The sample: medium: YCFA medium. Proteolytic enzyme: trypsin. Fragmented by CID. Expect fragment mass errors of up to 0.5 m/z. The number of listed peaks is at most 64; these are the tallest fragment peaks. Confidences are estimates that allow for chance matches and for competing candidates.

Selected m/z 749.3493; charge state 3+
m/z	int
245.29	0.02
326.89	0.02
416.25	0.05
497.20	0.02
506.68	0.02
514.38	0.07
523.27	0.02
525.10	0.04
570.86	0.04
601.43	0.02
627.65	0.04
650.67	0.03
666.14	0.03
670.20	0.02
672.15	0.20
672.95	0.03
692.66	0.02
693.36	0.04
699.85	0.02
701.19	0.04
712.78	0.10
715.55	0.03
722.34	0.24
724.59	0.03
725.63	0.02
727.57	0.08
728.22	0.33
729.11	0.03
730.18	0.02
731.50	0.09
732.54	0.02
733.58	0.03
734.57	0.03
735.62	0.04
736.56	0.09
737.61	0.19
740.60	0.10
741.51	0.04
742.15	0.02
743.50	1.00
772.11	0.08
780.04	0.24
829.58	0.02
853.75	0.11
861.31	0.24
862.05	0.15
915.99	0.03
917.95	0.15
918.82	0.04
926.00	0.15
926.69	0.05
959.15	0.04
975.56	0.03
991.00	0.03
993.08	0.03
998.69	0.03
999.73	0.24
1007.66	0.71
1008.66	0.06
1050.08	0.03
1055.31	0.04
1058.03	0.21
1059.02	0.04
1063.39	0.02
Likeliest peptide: MTYEYASM(ox)LLM(ox)LDVHSPGR
Estimated confidence: 95%
Calculated monoisotopic mass: 2245.0217 Da | Error: +1.9 ppm | Matched intensity: 50% | Bonds covered: 8 of 18 | Source protein: Putative endopeptidase (SAMN02745229_03745, A0A1M6EM26) | Protein positions: 630-648 | Organism: Butyrivibrio fibrisolvens | Neutral mass: 2245.026 Da | Residues the ladder does not order: A6-L9, L10-L12, D13-H15, S16-R19
Interpreted peaks:
m/z 416.25: y(4)
m/z 570.86: y(10)²⁺
m/z 780.04: y(14)²⁺
m/z 861.31: y(15)²⁺
m/z 926.00: y(16)²⁺
m/z 1007.66: y(17)²⁺
m/z 672.15: y(17)³⁺
m/z 1058.03: y(18)²⁺
m/z 525.10: b(4)
m/z 740.60: b(12)²⁺
m/z 915.99: b(15)²⁺
m/z 731.50: b(12)-H2O²⁺
m/z 743.50: precursor-H2O³⁺